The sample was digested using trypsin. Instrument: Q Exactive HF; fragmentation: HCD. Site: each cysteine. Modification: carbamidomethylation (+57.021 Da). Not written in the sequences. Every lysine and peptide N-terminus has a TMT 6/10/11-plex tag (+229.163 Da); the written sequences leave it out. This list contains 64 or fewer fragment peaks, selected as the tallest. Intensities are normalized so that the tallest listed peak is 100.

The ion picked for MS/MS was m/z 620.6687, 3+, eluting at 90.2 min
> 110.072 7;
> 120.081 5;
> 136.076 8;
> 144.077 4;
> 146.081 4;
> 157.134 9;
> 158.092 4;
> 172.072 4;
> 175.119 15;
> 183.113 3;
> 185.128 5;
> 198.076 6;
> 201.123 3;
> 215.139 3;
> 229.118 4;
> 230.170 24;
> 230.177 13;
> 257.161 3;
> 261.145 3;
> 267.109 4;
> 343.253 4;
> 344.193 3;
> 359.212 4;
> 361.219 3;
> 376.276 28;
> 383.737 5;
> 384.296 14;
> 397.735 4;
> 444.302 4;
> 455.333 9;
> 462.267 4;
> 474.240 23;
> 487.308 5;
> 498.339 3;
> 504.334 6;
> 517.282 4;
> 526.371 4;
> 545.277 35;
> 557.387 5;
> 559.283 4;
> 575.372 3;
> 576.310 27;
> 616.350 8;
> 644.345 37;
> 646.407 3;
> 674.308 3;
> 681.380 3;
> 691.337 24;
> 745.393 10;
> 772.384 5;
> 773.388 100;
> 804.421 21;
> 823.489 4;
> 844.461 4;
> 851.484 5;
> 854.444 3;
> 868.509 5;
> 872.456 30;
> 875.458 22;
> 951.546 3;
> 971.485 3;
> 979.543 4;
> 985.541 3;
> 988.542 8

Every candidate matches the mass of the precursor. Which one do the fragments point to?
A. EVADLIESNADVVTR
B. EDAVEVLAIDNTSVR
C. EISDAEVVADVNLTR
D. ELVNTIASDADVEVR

Candidate B. Matched b and y fragment ions: 3 for A, 15 for B, 3 for C and 2 for D.

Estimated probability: 99%
Annotated peaks: 175.12 [y1]; 361.22 [y3]; 462.27 [y4]; 576.31 [y5]; 691.34 [y6]; 804.42 [y7]; 875.46 [y8]; 988.54 [y9]; 359.21 [b1]; 474.24 [b2]; 545.28 [b3]; 644.35 [b4]; 773.39 [b5]; 872.46 [b6]; 985.54 [b7]; 158.09 [y1-17]; 257.16 [y2-17]; 344.19 [y3-17]; 559.28 [y5-17]; 674.31 [y6-17]; 854.44 [b6-18]; 517.28 [a3]; 616.35 [a4]; 745.39 [a5]; 844.46 [a6]; 157.13 [internal LA-28]; 185.13 [internal LA]; 201.12 [internal VE-28]; 229.12 [internal VE]; 230.17 [tag ion]